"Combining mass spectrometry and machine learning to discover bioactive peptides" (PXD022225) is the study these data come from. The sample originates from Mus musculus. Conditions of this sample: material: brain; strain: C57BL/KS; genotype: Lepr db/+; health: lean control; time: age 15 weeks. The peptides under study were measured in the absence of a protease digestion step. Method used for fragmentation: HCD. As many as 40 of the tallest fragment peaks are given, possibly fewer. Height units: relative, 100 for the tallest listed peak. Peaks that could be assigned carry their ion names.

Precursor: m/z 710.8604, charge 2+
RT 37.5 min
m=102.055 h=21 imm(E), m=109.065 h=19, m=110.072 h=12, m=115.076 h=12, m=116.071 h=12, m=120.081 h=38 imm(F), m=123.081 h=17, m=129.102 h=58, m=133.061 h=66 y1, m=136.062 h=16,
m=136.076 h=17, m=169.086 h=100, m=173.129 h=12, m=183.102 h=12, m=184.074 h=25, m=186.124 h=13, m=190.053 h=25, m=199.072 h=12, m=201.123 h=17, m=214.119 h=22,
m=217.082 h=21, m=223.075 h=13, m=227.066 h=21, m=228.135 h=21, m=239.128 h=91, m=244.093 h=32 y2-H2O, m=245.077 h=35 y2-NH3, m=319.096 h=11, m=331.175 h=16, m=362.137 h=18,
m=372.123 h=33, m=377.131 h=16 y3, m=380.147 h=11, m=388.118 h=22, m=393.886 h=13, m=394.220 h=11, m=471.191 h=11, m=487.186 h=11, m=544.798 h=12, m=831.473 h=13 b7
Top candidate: FKNLQTVNVDEN - 90%
Modified residues: none
Elemental formula: C61H97N17O22
Calculated monoisotopic mass: 1419.6994 Da
Precursor mass error: +4.8 ppm
Share of listed intensity explained: 23%